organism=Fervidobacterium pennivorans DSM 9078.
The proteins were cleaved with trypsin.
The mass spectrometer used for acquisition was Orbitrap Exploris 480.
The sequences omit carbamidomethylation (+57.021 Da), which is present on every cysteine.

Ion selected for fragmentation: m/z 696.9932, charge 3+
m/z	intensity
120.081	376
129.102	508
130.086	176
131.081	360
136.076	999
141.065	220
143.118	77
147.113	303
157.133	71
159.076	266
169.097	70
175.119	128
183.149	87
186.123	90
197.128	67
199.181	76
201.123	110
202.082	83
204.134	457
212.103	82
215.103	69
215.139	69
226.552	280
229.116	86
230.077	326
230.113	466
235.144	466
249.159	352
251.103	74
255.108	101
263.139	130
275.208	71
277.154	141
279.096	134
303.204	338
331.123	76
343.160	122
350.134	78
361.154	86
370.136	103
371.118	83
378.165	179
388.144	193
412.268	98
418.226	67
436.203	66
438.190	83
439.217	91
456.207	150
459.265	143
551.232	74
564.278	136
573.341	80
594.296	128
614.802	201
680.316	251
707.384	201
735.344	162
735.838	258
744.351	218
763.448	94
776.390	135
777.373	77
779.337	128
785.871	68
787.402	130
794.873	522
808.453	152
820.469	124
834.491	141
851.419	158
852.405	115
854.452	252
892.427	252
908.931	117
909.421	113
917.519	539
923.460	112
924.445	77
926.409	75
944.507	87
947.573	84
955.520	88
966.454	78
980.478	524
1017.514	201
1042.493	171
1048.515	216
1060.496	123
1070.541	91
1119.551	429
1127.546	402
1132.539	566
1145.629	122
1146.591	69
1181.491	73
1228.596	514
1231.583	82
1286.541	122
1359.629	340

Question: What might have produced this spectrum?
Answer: GTNDLTQMTFGFSRDDVGK (0.99)

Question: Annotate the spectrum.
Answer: 980.48: y9, 794.87: y14++, 1228.60: y11, 129.10: y1-H2O, 204.13: y2, 1127.55: y10, 120.08: imm. F, 131.08: a2, 1359.63: y12, 303.20: y3, 147.11: y1, 159.08: b2, 735.84: y13-NH3++, 680.32: y12++, 141.07: b2-H2O, 744.35: y13++, 614.80: y11++, 388.14: b4, 130.09: y1-NH3, 735.34: y13-H2O++, 851.42: y15++, 564.28: y10++, 776.39: y7, 343.16: int(NDL), 908.93: y16++, 923.46: y8, 370.14: b4-H2O, 255.11: b3-H2O, 186.12: y2-H2O, 361.15: int(TQM), 371.12: b4-NH3, 331.12: int(TND), 785.87: y14-H2O++, 418.23: y4